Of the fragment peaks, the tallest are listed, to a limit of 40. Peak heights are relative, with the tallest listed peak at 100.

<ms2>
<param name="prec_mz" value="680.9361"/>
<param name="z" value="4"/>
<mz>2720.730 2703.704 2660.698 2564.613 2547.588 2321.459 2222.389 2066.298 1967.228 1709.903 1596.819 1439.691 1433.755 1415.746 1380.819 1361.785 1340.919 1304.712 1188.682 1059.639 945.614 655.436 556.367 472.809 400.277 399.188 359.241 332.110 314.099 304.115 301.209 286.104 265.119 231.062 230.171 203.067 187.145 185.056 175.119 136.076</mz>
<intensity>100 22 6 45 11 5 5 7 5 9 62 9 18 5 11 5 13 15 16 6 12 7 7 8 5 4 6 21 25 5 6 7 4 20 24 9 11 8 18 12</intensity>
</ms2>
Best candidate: [TMT6plex]-AVVGVVAGGGRIDK[TMT6plex]PILK[TMT6plex]AGR
Posterior probability: 90%
Alternatives: -
Intensity explained: 36%
Backbone bonds with an ion: 8 of 20
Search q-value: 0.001
Taxon: Homo sapiens
Measured neutral mass: 2719.715 Da
Peaks accounted for: 175.119 [y1], 1340.919 [y8], 1967.228 [y15], 2066.298 [y16], 2222.389 [y18], 2321.459 [y19], 301.209 [b1], 400.277 [b2], 556.367 [b4], 655.436 [b5], 1380.819 [b13], 2720.730 [prec], 230.171 [tag ion]

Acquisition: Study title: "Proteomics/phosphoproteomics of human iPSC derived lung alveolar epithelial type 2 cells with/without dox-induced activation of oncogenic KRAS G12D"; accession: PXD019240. Species: Homo sapiens. Sample details: strain: iPSC line with NKX2-1 GFP and SFTPC tdTomato reporters; material: iPSC-derived alveolar epithelial type 2 cells; genotype: doxycycline-inducible KRAS G12D in AAVS1; extract: whole proteome; tmt mix: doxycycline vs vehicle. The digesting enzyme was trypsin. The experiment used Q Exactive HF-X as its mass spectrometer. Fragment peaks have been charge-reduced to 1+ wherever their charge could be determined.